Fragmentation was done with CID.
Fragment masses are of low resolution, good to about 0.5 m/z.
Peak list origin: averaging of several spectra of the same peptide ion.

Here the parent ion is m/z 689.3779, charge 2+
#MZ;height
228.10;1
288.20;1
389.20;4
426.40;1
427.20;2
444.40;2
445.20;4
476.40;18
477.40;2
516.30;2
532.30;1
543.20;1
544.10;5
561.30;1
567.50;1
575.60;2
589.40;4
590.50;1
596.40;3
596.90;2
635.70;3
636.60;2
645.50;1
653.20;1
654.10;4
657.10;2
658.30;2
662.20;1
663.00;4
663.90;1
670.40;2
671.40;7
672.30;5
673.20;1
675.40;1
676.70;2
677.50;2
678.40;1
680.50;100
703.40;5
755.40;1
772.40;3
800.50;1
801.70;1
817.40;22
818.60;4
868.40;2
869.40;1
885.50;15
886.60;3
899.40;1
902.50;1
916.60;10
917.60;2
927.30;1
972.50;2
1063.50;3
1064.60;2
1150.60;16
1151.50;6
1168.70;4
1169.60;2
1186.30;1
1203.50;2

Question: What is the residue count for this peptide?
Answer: It has 12 residues.

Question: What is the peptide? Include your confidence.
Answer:
#1 QVSFVNNISTIR: confident, 99%

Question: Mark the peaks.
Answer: 389.20 = y3, 476.40 = y4, 589.40 = y5, 703.40 = y6, 817.40 = y7, 916.60 = y8, 1063.50 = y9, 1150.60 = y10, 1203.50 = b11, 445.20 = b4-NH3, 658.30 = b6-NH3, 772.40 = b7-NH3, 885.50 = b8-NH3, 972.50 = b9-NH3, 680.50 = p-H2O^2, 477.40 = y4+i, 590.50 = y5+i, 818.60 = y7+i, 886.60 = b8-NH3+i, 917.60 = y8+i, 1064.60 = y9+i, 1151.50 = y10+i